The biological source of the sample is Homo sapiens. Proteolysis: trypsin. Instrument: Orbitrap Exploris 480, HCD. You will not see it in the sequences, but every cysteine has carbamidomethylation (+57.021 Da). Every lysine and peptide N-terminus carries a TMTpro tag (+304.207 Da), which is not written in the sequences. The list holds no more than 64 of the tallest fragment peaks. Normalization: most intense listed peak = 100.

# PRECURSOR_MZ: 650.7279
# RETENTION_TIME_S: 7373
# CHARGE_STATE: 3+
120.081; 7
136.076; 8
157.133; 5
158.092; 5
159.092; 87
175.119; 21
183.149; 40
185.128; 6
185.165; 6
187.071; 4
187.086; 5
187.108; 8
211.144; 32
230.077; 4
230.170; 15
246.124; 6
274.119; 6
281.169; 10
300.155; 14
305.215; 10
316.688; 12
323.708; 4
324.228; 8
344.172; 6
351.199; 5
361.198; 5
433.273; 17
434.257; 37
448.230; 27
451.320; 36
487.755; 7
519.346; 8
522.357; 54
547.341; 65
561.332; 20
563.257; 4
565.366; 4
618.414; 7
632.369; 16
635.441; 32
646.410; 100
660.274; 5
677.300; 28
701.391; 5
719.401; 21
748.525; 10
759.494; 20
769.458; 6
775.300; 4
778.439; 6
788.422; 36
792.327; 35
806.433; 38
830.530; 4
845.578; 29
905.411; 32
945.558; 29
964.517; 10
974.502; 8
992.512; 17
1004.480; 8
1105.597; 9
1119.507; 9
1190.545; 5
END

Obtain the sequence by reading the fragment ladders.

Precursor m/z 650.7279 at 3+ works out to 1949.162 Da neutral mass.

Reading the y ions from the C-terminus, with water plus a proton (19.018) as the start:
y1 451.320: +432.302 = K(+304.21)
y2 522.357: +71.037 = A
y3 635.441: +113.084 = L/I
y4 748.525: +113.084 = L/I
y5 845.578: +97.053 = P
Delta (MH+ - last y): 1104.59 = a gap of unknown composition

The b-ion series, read from the N-terminus, with a start of 1.007 (one proton):
b1 433.273: +432.266 = Q with the terminal +304.21
b2 561.332: +128.059 = Q
b3 632.369: +71.037 = A
b4 719.401: +87.032 = S
b5 806.433: +87.032 = S
b6 992.512: +186.079 = W
b7 1105.597: +113.085 = L/I

matched_peptide = QQASSWLPLLAK; calculated_mass = 1949.160 Da. The masses do not tell L from I, so that choice is not read from the ladders.

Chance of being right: 99%
Annotated peaks:
451.320	y1
522.357	y2
635.441	y3
748.525	y4
845.578	y5
433.273	b1
561.332	b2
632.369	b3
719.401	b4
806.433	b5
992.512	b6
1105.597	b7
618.414	y3-NH3
701.391	b4-H2O
788.422	b5-H2O
974.502	b6-H2O
778.439	a5
964.517	a6
324.228	int(LPL)
159.092	imm W
305.215	intact tag